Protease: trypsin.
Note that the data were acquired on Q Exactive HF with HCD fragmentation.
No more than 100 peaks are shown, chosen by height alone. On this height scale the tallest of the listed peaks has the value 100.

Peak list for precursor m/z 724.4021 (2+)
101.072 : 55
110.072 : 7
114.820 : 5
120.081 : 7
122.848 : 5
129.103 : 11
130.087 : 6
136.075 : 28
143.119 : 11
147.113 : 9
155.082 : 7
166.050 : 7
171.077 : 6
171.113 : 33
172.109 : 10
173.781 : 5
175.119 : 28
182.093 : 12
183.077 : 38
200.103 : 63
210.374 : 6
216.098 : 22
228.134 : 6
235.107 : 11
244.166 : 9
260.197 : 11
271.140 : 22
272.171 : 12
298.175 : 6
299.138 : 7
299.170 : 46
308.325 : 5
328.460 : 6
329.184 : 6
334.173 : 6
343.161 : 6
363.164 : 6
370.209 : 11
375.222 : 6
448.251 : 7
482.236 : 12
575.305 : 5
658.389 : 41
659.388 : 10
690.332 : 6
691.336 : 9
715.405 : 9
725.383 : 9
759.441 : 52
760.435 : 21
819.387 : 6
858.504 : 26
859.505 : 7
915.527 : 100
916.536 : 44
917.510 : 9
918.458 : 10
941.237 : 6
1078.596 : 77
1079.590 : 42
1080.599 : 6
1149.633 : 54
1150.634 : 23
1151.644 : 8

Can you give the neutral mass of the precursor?
Mass (neutral) 1446.790 Da, computed as (m/z − 1.00728) × 2.

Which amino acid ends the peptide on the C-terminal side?
Arginine (R)

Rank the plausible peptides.
VAQAYGVTPISSVR (near certain, 99%)

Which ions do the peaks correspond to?
101.072 imm Q, 136.075 imm Y, 143.119 a2, 171.113 b2, 172.109 internal AQ-28, 175.119 y1, 200.103 internal AQ, 235.107 internal AY, 271.140 internal AQA, 298.175 internal VTP, 299.170 b3, 363.164 internal QAY, 370.209 b4, 448.251 y4, 658.389 y6, 659.388 y6 13C, 759.441 y7, 858.504 y8, 859.505 y8 13C, 915.527 y9, 916.536 y9 13C, 1078.596 y10, 1079.590 y10 13C, 1080.599 y10 13C2, 1149.633 y11, 1150.634 y11 13C, 1151.644 y11 13C2

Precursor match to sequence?
The theoretical value, m/z 724.3988, yields a relative error of +4.5 ppm.

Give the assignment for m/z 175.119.
Assignment for m/z 175.119: y1, i.e. the last residue (R), charge 1+.

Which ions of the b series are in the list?
b2, b3 and b4.